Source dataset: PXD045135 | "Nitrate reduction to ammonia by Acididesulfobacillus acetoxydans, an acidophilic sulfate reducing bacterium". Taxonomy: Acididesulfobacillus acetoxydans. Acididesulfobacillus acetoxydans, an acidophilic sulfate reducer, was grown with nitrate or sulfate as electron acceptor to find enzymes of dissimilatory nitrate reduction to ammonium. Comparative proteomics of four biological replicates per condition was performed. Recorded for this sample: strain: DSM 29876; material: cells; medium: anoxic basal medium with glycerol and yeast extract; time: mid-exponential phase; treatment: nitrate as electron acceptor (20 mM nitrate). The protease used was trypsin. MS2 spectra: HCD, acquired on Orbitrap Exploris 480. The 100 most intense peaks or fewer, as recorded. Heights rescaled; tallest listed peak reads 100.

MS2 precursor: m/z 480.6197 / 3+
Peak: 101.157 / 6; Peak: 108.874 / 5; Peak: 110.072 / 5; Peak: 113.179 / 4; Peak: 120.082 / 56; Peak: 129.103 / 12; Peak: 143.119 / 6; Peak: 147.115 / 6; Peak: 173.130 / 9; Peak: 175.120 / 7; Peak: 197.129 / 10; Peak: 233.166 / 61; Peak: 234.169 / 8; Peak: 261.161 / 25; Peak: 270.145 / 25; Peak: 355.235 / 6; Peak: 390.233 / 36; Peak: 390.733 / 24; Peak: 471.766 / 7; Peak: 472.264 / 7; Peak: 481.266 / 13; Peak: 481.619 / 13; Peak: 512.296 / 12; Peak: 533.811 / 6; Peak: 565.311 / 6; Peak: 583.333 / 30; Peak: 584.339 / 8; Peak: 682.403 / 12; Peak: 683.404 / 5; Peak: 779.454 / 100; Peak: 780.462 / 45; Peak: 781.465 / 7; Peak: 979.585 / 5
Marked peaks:
110.072  imm(H)
120.082  imm(F)
175.120  y1+
197.129  internal-PV
233.166  a2+
234.169  a2+ 13C
261.161  b2+
390.233  y7++
390.733  y7++ 13C
512.296  y4+
533.811  y10++
583.333  y5+
584.339  y5+ 13C
682.403  y6+
683.404  y6+ 13C
779.454  y7+
780.462  y7+ 13C
781.465  y7+ 13C2
Possible peptides: {"LFLSSLPVATHVR": 0.99}
Modifications: none; Elemental formula: C67H110N18O17; Mass error: +5.3 ppm; Share of listed intensity explained: 78%; Bonds covered: 7 of 12; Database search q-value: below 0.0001; Source protein: 3'-5' exonuclease DinG (dinG, A0A8S0XBF6); Taxon: Acididesulfobacillus acetoxydans; Neutral mass: 1438.837 Da; Stretches of unproven order: L1-F2, S4-L6, T10-V12